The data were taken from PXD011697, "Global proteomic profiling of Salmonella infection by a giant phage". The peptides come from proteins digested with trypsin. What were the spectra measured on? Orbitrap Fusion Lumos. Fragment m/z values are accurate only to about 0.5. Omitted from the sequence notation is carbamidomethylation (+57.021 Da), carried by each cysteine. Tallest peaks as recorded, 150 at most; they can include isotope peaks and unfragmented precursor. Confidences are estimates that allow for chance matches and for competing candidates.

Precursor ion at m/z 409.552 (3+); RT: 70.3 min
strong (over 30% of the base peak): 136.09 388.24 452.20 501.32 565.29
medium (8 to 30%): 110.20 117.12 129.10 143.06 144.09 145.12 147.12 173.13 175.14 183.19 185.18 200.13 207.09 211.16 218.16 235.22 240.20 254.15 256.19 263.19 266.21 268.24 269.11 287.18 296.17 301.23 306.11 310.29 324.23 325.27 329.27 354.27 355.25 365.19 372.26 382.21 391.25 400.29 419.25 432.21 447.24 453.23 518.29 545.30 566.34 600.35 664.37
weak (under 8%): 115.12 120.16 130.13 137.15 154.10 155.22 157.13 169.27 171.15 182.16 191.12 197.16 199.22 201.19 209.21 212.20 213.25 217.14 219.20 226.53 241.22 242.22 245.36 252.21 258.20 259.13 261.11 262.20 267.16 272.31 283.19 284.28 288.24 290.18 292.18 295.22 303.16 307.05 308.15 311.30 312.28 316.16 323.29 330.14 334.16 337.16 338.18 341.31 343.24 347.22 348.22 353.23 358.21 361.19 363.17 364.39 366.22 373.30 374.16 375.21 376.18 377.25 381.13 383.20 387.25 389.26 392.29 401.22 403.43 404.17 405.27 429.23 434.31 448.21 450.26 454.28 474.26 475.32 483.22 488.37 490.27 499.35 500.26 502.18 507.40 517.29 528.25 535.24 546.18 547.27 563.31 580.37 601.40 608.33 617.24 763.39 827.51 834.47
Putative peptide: GSIAAYVISM(+15.99)AK
Conf.: 99%
Modified residues: oxidation on M10
Formula: C54H91N13O17S
Bond coverage: 9 of 11
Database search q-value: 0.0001
Peaks accounted for: [(129.10, "y_1-H2O+"), (136.09, "imm(Y)"), (147.12, "y_1+"), (200.13, "y_2-H2O+"), (218.16, "y_2+"), (258.20, "b_3+"), (301.23, "a_4+"), (329.27, "b_4+"), (365.19, "y_3+"), (366.22, "y_3+ M+1"), (372.26, "a_5+"), (382.21, "b_5-H2O+"), (383.20, "b_5-H2O+ M+1"), (388.24, "b_8++"), (400.29, "b_5+"), (401.22, "b_5+ M+1"), (432.21, "b_9++"), (452.20, "y_4+"), (453.23, "y_4+ M+1"), (545.30, "b_6-H2O+"), (546.18, "b_6-H2O+ M+1"), (563.31, "b_6+"), (565.29, "y_5+"), (566.34, "y_5+ M+1"), (664.37, "y_6+"), (827.51, "y_7+")]